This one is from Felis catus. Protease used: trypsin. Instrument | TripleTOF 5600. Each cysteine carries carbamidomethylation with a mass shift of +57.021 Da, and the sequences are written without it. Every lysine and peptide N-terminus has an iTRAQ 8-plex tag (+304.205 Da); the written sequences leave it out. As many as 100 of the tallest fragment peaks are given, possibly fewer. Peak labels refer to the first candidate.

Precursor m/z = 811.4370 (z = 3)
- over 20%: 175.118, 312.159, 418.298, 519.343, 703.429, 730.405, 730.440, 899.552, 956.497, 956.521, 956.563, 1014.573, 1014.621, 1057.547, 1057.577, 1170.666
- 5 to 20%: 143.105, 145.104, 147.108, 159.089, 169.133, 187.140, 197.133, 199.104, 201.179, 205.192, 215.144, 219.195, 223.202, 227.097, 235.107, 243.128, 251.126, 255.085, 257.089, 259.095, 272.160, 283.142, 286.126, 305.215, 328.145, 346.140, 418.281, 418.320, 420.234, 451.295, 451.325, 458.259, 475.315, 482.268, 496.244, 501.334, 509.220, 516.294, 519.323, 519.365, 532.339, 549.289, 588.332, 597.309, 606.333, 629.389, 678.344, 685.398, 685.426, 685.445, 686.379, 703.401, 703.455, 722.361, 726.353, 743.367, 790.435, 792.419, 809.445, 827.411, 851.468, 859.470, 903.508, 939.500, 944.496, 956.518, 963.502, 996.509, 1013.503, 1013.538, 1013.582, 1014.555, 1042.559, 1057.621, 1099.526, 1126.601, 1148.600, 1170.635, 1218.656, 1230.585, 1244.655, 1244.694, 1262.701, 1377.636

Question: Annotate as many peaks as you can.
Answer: y(1) 175.118, y(4) 516.294, y(7) 859.470, y(8) 956.518, y(9) 1057.577, y(10) 1170.635, b(1) 418.298, b(2) 519.343, b(4) 703.429, b(6) 899.552, b(7) 1014.573, b(9) 1262.701, y(8)-NH3 939.500, b(2)-H2O 501.334, b(4)-H2O 685.426, b(9)-H2O 1244.694, internal-PSPVD 496.244, intact tag 305.215

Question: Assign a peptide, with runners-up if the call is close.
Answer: LTPSPVDFTITPETLQNVR
Estimated confidence: 99%